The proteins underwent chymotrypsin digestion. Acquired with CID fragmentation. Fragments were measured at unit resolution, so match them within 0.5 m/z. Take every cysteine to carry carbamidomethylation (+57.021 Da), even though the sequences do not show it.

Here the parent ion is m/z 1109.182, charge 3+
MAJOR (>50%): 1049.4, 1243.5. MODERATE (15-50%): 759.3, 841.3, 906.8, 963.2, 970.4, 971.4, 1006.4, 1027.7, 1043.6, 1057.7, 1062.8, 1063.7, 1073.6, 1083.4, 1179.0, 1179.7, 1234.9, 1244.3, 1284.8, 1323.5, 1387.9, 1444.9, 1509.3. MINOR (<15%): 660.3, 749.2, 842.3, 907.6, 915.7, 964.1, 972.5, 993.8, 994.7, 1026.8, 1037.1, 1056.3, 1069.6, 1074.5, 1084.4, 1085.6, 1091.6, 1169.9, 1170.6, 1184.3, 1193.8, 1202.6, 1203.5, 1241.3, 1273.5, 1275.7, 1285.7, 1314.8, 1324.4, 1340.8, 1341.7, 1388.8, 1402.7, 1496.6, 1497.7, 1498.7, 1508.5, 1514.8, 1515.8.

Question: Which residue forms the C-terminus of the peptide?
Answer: Residue: tyrosine (Y).

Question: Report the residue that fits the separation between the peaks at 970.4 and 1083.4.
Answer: The peaks are 113.0 apart, matching leucine or isoleucine (L/I) with residue mass 113.1.

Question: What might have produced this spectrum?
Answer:
1. M(+15.99)IQEQISNLEAQITDVRQEIECQNQEY 0.99

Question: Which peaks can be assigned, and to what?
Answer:
ion	m/z
y6	841.3
y7	970.4
y8	1083.4
y11	1496.6
y15^2+	963.2
y17^2+	1062.8
y22^2+	1340.8
b6	759.3
b9	1073.6
b10	1202.6
b13	1514.8
b16^2+	915.7
b17^2+	993.8
b18^2+	1057.7
b20^2+	1179.0
b21^2+	1243.5
b25^2+	1508.5
b22-NH3^2+	1314.8
y10-NH3 or b22^2+	1323.5
y6 isotope	842.3
y7 isotope	971.4
b9 isotope	1074.5
y8 isotope	1084.4
b10 isotope	1203.5

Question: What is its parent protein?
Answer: Keratin, type I cytoskeletal 9 (KRT9, P35527), residues 411 to 437.

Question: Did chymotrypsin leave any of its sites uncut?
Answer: 1, C-terminal to L9.

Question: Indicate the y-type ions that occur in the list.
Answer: y6, y7, y8, y11, y15, y17 and y22.